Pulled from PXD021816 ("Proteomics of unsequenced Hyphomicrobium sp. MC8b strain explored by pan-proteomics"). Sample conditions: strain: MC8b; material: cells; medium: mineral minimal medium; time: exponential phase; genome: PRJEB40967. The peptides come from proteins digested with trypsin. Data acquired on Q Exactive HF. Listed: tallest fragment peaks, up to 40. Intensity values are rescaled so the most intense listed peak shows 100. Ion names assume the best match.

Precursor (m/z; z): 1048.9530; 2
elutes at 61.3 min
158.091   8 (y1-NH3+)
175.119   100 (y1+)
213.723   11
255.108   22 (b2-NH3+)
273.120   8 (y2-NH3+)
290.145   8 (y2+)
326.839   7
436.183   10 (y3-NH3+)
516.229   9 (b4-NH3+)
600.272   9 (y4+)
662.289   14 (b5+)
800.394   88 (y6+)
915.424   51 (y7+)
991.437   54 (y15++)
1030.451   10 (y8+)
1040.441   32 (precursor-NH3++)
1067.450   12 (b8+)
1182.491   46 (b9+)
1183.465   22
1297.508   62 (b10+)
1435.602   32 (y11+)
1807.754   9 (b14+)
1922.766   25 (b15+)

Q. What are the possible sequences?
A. DRNFENYQDDSLFYDR
Probability correct: 99%

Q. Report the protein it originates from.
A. Glucans biosynthesis protein (SAMN04488557_0196, A0A1I7MTW9, Hyphomicrobium facile), residues 329 to 344 (not unique: other genes encoding it, 1).

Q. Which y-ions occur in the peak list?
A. y1, y2, y4, y6, y7, y8, y11 and y15.

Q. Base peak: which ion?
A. m/z 175.119 = y1+; the last residue (R), charge 1+.

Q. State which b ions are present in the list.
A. b5, b8, b9, b10, b14 and b15.